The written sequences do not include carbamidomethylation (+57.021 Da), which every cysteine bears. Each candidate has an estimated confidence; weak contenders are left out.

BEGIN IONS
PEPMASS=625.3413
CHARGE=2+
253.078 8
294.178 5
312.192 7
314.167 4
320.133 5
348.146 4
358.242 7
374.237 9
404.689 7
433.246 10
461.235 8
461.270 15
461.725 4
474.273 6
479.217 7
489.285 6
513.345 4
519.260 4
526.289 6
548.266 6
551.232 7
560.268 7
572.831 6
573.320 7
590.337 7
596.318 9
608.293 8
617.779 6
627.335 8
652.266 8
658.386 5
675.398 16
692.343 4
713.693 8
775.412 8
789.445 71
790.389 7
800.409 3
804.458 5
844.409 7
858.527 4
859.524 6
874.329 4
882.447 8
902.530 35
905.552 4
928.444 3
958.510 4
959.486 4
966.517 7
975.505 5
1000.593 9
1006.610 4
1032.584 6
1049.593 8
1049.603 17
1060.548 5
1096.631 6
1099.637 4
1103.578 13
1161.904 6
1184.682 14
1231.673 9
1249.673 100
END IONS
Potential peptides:
1. AEFLNK[+86.0368]SVQK - 0.90
Modified residues: hydroxyisobutyrylation on K6 | Chemical formula: C56H92N14O18 | Theoretical neutral mass: 1248.6714 Da | Error: -2.7 ppm | Matched intensity: 50% | Source protein: Caldesmon 1 (Cald1, E9QA15) | Organism: Mus musculus | Precursor neutral mass: 1248.668 Da | Residues the ladder does not order: A1-E2
Assigned peaks: 374.237 -> y3+, 433.246 -> a4+, 461.235 -> b4+, 461.270 -> y4+, 658.386 -> y5-NH3+, 675.398 -> y5+, 789.445 -> y6+, 902.530 -> y7+, 975.505 -> b8+, 1032.584 -> y8-NH3+, 1049.603 -> y8+, 1103.578 -> b9+, 1249.673 -> precursor+

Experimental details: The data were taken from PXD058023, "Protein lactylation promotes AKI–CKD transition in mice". Material from Mus musculus was analysed. Experimental condition: material: kidney. Proteins were subjected to digestion with trypsin. Instrument used: timsTOF Pro. Fragment m/z values are singly charged equivalents where a charge could be assigned, and as recorded otherwise.